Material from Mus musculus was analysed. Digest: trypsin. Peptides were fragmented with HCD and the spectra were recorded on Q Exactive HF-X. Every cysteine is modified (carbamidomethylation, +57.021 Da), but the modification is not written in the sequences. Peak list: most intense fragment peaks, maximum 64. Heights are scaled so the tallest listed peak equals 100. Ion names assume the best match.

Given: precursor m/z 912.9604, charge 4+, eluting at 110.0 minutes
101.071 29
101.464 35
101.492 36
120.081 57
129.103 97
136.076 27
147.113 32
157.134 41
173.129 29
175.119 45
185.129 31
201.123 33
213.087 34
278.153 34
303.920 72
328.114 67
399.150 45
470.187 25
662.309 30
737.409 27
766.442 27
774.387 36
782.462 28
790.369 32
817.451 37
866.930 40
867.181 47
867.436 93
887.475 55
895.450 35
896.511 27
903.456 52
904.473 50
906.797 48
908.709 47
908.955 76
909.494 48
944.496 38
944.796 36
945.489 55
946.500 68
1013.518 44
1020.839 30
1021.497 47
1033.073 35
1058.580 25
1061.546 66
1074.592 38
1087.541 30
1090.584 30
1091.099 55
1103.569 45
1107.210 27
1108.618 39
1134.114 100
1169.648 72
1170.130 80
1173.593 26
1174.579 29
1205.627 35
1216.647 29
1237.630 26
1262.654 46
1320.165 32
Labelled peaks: 147.113 [y1 +K]; 278.153 [y2 +M]; 946.500 [y8]; 1074.592 [y9 +K]; 737.409 [y13^2]; 1013.518 [y18^2]; 1020.839 [y27^3]; 866.930 [y30^4 +FEK]; 185.129 [b2 +AL]; 817.451 [b7]; 944.796 [b25^3]; 129.103 [y1-18]; 157.134 [a2]; 908.709 [prec-17^4]; 101.071 [Imm-Q]; 120.081 [Imm-F]; 867.181 [y30^4 isotope]; 867.436 [y30^4 2nd isotope]; 908.955 [prec-17^4 isotope]
Sequence: ALFEKEVDELSQSFHATQDSAQLKEGLQQLMK (confidence 0.90)
Mods: none
Monoisotopic mass: 3647.8141 Da
From protein: Protein Niban 1 (Niban1, Q3UW53)
Location: 366-397
Neutral mass: 3647.812 Da